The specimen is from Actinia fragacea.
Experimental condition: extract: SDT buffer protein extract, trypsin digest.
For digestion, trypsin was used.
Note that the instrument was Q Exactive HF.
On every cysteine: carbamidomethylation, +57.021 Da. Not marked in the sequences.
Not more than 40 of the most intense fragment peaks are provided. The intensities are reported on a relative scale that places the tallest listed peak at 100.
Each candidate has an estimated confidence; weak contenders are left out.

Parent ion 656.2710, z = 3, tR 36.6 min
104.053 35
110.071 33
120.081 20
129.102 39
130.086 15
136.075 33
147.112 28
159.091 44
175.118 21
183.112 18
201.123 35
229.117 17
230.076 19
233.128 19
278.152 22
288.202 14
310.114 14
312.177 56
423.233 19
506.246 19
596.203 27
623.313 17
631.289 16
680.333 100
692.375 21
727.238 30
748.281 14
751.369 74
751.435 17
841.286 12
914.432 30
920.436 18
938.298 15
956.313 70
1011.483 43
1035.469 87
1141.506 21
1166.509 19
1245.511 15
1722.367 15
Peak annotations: 104.053 (Imm-M); 110.071 (Imm-H); 120.081 (Imm-F); 136.075 (Imm-Y); 175.118 (y1); 230.076 (ND internal); 310.114 (b3); 423.233 (y3); 506.246 (y9++); 596.203 (b7); 623.313 (y5); 680.333 (y6); 727.238 (b8); 751.369 (y7); 841.286 (b9); 914.432 (y8); 938.298 (b10-H2O); 956.313 (b10); 1011.483 (y9)
Potential peptides:
* DGHGGGDMNDPYAGAEFTR, probability 0.99
Mods: none
Chemical formula: C81H115N25O31S
Precursor mass error: +0.0 ppm
Intensity explained: 54%
Bond coverage: 11 of 18
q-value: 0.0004
Source protein: Eukaryotic translation initiation factor 4B-like isoform X1 (LOC116299322, A0A6P8I5I8)
Position in protein: 296-314
Observed mass: 1965.791 Da
Residues the ladder does not order: D1-H3, G4-D7, A15-E16, F17-T18